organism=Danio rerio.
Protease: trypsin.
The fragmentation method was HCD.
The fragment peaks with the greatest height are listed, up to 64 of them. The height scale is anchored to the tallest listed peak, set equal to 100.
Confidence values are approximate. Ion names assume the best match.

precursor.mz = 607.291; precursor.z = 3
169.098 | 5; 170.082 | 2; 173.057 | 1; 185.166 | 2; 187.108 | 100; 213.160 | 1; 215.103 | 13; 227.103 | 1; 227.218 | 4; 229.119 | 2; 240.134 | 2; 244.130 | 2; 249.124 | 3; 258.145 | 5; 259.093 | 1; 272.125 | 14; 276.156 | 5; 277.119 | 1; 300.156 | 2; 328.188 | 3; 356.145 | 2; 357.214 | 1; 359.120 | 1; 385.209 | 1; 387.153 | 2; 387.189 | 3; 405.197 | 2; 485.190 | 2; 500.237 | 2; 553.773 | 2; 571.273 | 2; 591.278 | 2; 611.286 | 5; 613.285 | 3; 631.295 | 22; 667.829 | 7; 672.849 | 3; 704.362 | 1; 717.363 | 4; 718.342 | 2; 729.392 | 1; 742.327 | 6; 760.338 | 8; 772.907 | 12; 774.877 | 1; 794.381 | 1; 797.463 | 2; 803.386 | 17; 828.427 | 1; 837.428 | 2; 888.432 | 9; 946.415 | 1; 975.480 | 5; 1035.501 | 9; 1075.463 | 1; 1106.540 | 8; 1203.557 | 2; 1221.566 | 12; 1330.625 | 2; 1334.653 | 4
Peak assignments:
m/z 173.057: GD internal
m/z 185.166: VL-CO internal
m/z 187.108: a2
m/z 213.160: VL internal
m/z 215.103: b2
m/z 227.103: EP internal
m/z 229.119: LD internal
m/z 244.130: a3
m/z 258.145: y2-H2O
m/z 259.093: EE internal
m/z 272.125: b3
m/z 276.156: y2
m/z 300.156: LDA internal
m/z 328.188: DVL internal
m/z 356.145: EPE internal
m/z 385.209: GDVL internal
m/z 387.153: b4
m/z 387.189: y3-H2O
m/z 405.197: y3
m/z 485.190: EPEE internal
m/z 553.773: y9++
m/z 611.286: y10++
m/z 613.285: y5-H2O
m/z 631.295: y5
m/z 667.829: y11++
m/z 717.363: y12++
m/z 742.327: y6-H2O
m/z 760.338: y6
m/z 774.877: y13++
m/z 794.381: y14-H2O++
m/z 803.386: y14++
m/z 888.432: y7
m/z 1035.501: y8
m/z 1106.540: y9
m/z 1203.557: y10-H2O
m/z 1221.566: y10
m/z 1334.653: y11
Putative peptide: DVGDVLDAFKEPEEEK
Probability correct: 0.99
Modifications: none | Monoisotopic mass: 1818.8523 Da | Intensity explained: 83% | Cleavages seen: 12 of 15 | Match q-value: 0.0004 | Protein match: Eukaryotic translation initiation factor 4 gamma 1a isoform X1 (eif4g1a, A0A8M3B020) | Residues: 565-580 | Taxon: Danio rerio | Residues whose order the peaks leave open: D1-V2, P12-E13, E15-K16